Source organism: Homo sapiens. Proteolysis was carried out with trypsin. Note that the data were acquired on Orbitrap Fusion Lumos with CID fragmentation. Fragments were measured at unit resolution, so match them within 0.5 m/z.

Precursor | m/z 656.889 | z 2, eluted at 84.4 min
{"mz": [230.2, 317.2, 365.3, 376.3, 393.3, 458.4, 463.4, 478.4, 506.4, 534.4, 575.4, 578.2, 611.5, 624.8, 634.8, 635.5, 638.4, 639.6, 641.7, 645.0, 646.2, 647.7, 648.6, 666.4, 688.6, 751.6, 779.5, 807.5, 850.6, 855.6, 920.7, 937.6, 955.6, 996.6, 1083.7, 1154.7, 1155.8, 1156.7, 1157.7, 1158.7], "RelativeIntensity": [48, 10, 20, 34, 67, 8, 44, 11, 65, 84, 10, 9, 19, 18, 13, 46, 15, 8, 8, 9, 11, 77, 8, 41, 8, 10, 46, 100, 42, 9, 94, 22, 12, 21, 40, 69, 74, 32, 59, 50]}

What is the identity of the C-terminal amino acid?
K = lysine.

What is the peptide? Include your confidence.
1. (tmt)-YLC(cam)IASK(tmt)	0.99

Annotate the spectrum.
376.3 y1 +K(tmt)
463.4 y2 +S
534.4 y3 +A
807.5 y5 +C(cam)I
920.7 y6 +L
393.3 b1 +(tmt)-Y
506.4 b2 +L
666.4 b3 +C(cam)
779.5 b4 +I
850.6 b5 +A
937.6 b6 +S
365.3 a1
478.4 a2
638.4 a3
751.6 a4
647.7 p-H2O^2+

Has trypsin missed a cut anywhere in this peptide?
No missed cleavages.

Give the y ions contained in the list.
y1, y2, y3, y5 and y6.